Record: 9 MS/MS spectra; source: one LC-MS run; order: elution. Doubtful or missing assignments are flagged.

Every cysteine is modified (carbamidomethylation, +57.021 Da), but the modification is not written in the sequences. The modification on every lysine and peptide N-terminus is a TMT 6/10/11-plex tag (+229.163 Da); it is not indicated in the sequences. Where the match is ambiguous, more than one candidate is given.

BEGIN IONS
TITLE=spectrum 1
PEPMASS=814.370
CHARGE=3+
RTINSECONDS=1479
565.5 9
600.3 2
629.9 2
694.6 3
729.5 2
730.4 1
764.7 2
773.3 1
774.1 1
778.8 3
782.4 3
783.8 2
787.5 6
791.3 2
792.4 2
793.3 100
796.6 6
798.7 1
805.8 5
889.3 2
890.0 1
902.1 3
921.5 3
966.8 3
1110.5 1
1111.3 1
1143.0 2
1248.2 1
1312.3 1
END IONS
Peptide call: LQEEREDEEASQEEM[+15.9949]STR (prob. 90%)
Explained peaks: 565.5 [b7++], 600.3 [b3+], 629.9 [b8++], 778.8 [y13++], 902.1 [b13++], 921.5 [y15++], 966.8 [b14++]

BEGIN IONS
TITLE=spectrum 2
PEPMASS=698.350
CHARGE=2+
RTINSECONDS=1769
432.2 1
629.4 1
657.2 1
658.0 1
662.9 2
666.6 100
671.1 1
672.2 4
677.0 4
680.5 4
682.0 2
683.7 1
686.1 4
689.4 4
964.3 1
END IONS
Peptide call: M[+15.9949]MQAQEAVSR (prob. 35%); MM[+15.9949]QAQEAVSR (prob. 25%)
Explained peaks for the first candidate: 432.2 [y4+], 672.2 [y6-NH3+]

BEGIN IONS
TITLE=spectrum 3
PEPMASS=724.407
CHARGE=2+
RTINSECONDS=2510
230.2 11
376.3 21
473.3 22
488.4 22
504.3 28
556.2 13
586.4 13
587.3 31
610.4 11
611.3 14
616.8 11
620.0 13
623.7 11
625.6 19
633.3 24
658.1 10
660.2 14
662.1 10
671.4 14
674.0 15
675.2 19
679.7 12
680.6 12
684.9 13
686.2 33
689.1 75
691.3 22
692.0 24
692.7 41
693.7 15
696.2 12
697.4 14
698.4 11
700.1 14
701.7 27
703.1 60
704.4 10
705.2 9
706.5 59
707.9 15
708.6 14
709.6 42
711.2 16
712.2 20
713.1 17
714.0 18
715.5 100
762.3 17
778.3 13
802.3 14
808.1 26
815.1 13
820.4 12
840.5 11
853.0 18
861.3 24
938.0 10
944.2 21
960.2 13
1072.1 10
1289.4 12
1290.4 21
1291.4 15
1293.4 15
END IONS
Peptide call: EEVVEEGAK (prob. 99%)
Explained peaks: 376.3 [y1+], 488.4 [b2+], 504.3 [y3+], 587.3 [b3+], 633.3 [y4+], 686.2 [b4+], 715.5 [precursor-H2O++], 762.3 [y5+], 861.3 [y6+], 944.2 [b6+]

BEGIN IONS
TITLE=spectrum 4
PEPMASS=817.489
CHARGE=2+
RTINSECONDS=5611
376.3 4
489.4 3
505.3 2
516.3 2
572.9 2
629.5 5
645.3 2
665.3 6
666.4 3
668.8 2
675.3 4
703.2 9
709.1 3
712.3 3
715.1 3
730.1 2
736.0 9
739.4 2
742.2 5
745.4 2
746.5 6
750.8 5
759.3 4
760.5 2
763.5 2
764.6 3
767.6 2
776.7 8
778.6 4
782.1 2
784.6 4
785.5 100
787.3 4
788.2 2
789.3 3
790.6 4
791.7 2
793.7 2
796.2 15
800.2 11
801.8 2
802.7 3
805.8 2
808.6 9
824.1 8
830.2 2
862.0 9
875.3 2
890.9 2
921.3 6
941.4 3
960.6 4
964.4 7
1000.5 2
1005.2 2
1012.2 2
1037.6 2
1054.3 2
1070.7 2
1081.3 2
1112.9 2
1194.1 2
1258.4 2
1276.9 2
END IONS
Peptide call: QSALM[+15.9949]VNGVLK (prob. 90%)
Explained peaks: 376.3 [y1+], 489.4 [y2+], 629.5 [b4+], 776.7 [b5+], 808.6 [precursor-H2O++], 1276.9 [y10+]

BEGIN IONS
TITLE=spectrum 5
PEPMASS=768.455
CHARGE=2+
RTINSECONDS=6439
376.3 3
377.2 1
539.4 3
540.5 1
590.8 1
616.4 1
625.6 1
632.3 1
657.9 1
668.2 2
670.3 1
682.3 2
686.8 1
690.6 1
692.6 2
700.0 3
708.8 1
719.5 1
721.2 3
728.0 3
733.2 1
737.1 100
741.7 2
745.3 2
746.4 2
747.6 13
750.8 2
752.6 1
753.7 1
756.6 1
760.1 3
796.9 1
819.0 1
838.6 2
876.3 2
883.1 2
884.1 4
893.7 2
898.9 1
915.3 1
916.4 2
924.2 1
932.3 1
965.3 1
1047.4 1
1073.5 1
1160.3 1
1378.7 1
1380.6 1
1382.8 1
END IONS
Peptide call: M[+15.9949]IMGIIQQK (prob. 65%)
Explained peaks: 376.3 [y1+]

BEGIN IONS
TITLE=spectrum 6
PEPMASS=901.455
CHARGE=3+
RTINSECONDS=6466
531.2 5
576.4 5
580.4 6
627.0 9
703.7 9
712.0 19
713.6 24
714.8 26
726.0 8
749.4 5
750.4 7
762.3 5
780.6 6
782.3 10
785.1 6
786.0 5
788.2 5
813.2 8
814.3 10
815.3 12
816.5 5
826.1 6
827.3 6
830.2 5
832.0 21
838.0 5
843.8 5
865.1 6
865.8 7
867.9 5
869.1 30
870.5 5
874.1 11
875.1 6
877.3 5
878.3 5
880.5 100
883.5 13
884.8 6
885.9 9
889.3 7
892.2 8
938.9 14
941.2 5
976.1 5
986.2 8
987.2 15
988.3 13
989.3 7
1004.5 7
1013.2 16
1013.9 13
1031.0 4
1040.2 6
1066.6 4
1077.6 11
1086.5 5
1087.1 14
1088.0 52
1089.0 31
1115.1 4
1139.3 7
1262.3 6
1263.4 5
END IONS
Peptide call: SKYPGCTPTIVVDAM[+15.9949]CCLR (prob. 90%)
Explained peaks: 627.0 [y10++ or b7++], 726.0 [y12++ or b9++], 782.3 [b10++], 832.0 [b11++], 938.9 [b13++]

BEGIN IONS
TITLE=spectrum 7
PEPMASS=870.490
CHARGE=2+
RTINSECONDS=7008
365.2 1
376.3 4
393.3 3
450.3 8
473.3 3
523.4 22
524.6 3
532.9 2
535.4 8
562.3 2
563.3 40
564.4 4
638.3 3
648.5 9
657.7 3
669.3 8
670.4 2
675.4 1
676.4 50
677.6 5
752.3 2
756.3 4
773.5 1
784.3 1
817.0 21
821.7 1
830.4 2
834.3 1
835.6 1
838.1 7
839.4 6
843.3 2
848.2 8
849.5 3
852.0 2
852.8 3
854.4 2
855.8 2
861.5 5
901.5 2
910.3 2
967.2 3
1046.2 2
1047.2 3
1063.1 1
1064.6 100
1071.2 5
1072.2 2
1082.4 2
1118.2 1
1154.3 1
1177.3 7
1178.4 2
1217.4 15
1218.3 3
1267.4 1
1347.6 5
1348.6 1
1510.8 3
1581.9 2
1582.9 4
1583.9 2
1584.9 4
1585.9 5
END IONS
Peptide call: YGLIPGASNDFK (prob. 99%)
Explained peaks: 376.3 [y1+], 393.3 [b1+], 450.3 [b2+], 523.4 [y2+], 535.4 [a3+], 563.3 [b3+], 564.4 [b3+ M+1], 638.3 [y3+], 648.5 [a4+], 676.4 [b4+], 830.4 [b6+], 839.4 [y5+], 861.5 [precursor-H2O++], 901.5 [b7+], 910.3 [y6+], 1064.6 [y8+], 1217.4 [b10+], 1218.3 [b10+ M+1]

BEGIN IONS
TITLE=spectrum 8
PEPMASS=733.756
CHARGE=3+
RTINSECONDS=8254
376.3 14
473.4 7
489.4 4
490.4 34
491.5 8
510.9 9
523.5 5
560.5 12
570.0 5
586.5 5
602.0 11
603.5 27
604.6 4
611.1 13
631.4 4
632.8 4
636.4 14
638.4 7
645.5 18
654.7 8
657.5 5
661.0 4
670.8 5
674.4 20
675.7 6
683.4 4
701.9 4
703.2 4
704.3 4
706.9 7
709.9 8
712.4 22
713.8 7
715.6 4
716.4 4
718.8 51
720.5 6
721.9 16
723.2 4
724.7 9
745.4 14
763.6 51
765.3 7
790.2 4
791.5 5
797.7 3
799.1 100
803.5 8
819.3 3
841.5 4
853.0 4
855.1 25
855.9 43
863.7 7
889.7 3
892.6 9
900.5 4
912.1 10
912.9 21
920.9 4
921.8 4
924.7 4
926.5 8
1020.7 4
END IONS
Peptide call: NPHTLVEVTSFAAINK (prob. 99%)
Explained peaks: 376.3 [y1+], 473.4 [y2-NH3+], 490.4 [y2+], 491.5 [y2+ M+1], 510.9 [b7++], 560.5 [b8++], 602.0 [b9-H2O++], 603.5 [y3+], 604.6 [y3+ M+1], 611.1 [b9++], 645.5 [b10-H2O++], 654.7 [b10++], 657.5 [y4-NH3+], 674.4 [y4+], 745.4 [y5+], 763.6 [b12++], 799.1 [b13++], 855.9 [b14++], 892.6 [y6+], 912.9 [b15++], 1020.7 [b7+]

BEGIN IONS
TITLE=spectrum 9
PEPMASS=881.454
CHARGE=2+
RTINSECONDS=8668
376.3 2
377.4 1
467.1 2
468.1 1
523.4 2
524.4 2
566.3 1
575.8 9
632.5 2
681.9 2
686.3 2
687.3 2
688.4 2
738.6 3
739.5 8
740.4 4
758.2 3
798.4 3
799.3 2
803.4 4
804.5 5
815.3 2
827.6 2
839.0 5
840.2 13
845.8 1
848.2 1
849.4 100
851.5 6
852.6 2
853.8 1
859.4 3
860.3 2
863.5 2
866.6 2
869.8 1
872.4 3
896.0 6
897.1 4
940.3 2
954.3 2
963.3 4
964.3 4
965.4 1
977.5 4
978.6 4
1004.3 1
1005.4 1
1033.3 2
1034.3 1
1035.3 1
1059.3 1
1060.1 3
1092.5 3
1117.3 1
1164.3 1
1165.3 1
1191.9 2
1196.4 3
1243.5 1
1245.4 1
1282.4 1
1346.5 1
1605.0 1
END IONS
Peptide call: WTQLGAFYPFM[+15.9949]R (prob. 90%)
Explained peaks: 798.4 [b5-NH3+], 799.3 [b5-NH3+ M+1], 815.3 [b5+], 859.4 [y6-NH3+], 860.3 [y6-NH3+ M+1], 872.4 [precursor-H2O++]

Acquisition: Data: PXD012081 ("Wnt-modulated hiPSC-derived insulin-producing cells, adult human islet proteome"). Source species: Homo sapiens. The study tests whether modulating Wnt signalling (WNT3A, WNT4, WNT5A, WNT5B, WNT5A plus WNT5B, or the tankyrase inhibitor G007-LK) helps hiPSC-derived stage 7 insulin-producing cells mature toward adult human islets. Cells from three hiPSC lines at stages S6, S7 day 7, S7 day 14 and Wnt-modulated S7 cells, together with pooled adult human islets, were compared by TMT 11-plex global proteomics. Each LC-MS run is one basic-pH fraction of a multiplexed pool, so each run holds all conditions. The protease here was trypsin. Fragment spectra were generated by CID and measured on Orbitrap Fusion. Fragments were measured at unit resolution, so match them within 0.5 m/z.